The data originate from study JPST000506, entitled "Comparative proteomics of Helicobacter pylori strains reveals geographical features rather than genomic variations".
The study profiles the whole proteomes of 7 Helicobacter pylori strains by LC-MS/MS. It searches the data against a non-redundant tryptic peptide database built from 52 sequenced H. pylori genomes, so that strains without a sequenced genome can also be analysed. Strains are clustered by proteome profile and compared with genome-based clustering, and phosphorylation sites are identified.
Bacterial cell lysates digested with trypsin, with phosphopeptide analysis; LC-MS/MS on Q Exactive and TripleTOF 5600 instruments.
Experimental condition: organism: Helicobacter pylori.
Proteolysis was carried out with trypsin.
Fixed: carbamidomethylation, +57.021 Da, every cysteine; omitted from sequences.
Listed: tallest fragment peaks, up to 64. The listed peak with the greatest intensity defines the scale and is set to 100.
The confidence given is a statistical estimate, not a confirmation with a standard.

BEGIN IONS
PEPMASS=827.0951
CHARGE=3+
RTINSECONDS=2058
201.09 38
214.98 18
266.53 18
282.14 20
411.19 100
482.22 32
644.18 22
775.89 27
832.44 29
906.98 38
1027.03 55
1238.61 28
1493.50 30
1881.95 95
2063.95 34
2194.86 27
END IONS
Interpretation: EVAQAVAFLLSDHSSYITGETLK - 60%
Precursor neutral mass: 2478.263 Da
Peak assignments: b4-NH3 = 411.19; y17 = 1881.95; b5-NH3 = 482.22; y15^2 = 832.44; y14^2 = 775.89; b3-H2O = 282.14